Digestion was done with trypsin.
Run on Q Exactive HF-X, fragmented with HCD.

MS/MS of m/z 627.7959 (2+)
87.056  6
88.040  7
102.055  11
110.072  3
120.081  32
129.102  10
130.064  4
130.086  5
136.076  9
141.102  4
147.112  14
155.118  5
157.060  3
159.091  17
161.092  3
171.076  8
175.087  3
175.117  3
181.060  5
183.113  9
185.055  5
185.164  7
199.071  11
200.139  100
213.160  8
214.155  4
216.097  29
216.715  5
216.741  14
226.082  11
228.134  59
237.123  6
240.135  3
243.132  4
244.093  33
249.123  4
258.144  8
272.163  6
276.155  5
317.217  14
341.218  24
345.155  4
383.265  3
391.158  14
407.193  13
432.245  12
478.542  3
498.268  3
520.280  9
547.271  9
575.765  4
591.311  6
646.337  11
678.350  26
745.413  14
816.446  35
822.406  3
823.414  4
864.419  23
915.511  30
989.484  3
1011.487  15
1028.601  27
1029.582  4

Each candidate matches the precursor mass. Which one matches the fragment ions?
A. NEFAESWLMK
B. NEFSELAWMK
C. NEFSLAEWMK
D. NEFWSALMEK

NEFWSALMEK, candidate D. Matched b and y ion counts: 5 for A, 5 for B, 5 for C and 10 for D.

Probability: 99%
Ion assignments: 244.093 is b2, 120.081 is imm F, 216.097 is a2, 678.350 is y6, 864.419 is y7, 159.091 is imm W, 1011.487 is y8, 391.158 is b3, 147.112 is y1, 407.193 is y3, 102.055 is imm E, 226.082 is b2-H2O, 129.102 is y1-H2O, 520.280 is y4, 258.144 is y2-H2O, 87.056 is a1, 591.311 is y5, 130.086 is y1-NH3, 276.155 is y2, 345.155 is WSA internal